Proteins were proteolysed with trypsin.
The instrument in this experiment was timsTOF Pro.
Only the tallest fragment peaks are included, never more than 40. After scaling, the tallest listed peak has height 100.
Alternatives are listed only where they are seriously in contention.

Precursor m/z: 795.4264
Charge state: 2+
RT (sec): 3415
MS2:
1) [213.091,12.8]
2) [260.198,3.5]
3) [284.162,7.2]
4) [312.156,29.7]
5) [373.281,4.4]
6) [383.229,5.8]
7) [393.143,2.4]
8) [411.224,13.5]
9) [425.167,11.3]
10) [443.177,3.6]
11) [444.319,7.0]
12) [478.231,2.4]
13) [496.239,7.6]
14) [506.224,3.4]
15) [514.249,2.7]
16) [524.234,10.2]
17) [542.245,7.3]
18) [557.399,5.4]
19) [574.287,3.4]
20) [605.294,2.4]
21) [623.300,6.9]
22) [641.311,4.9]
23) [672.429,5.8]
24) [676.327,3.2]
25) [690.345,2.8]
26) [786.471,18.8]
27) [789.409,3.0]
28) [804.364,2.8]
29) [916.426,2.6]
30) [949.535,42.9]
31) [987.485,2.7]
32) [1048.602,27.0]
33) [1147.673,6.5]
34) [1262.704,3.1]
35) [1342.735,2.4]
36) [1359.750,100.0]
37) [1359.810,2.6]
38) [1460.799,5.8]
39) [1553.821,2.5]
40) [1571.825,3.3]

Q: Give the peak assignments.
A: {"y(2)": 260.20, "int(PDV)": 312.16, "y(3)": 373.28, "int(YND)": 393.14, "int(PDVV)": 411.22, "b(4)-H2O": 425.17, "b(4)": 443.18, "y(4)": 444.32, "int(YNDI)": 506.22, "a(5)": 514.25, "b(5)-H2O": 524.23, "b(5)": 542.25, "y(5)": 557.40, "int(PDVVY)": 574.29, "b(6)-H2O": 623.30, "b(6)": 641.31, "y(6)": 672.43, "y(7)": 786.47, "y(8)": 949.54, "y(9)": 1048.60, "y(10)": 1147.67, "y(11)": 1262.70, "y(12)-NH3": 1342.74, "y(12)": 1359.75, "y(13)": 1460.80}

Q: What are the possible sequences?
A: ETPDVVYNDIALLK 99%

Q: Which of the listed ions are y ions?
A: y2, y3, y4, y5, y6, y7, y8, y9, y10, y11, y12 and y13.

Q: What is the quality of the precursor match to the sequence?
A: The error is +2.1 ppm, given a calculated m/z of 795.4247.

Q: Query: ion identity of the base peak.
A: m/z 1359.750 = y(12); the last 12 residues (PDVVYNDIALLK), charge 1+.

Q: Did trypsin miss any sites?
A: Zero missed sites.